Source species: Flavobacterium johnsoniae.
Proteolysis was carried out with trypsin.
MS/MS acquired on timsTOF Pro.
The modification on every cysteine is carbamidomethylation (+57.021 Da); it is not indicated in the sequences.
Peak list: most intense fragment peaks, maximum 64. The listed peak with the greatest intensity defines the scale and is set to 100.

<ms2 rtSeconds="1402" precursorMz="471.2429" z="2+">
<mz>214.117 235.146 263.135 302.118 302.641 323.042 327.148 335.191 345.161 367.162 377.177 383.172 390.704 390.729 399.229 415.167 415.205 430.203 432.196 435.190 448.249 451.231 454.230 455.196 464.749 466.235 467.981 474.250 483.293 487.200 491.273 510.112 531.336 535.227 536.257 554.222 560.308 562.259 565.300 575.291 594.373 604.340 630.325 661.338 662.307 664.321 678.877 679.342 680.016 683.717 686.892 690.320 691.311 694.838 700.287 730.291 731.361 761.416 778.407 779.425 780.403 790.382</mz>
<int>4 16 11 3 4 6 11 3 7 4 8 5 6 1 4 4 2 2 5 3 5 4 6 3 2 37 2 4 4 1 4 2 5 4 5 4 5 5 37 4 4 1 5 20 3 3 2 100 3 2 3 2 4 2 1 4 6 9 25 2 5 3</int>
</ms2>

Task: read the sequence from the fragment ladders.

Since the precursor at m/z 471.2429 has charge 2+, its neutral mass is 940.471 Da.

The y ions, taken from the C-terminus, build up from water plus a proton (19.018):
y(n) 335.191: +316.173 = a gap (residues unknown)
y(n) 466.235: +131.044 = M
y(n) 565.300: +99.065 = V
y(n) 679.342: +114.042 = N
y(n) 778.407: +99.065 = V
Last y ion to MH+: 163.07 = Y

Reading the b ions from the N-terminus, with a proton (1.007) as the start:
b2 263.135: +262.128 = possibly V + Y (order not shown)
b3 377.177: +114.042 = N

The steps fix YVNVM[316.173], where a mass stands for residues that they leave open.

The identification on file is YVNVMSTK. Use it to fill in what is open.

316.173 = STK (calculated 316.175)
Calculated mass 940.469 Da; observed 940.471 Da.

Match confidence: firm, 99%
Fragment annotation: 214.117 = internal-VN, 235.146 = a2, 263.135 = b2, 335.191 = y3, 377.177 = b3, 466.235 = y4, 565.300 = y5, 661.338 = y6-H2O, 662.307 = y6-NH3, 679.342 = y6, 778.407 = y7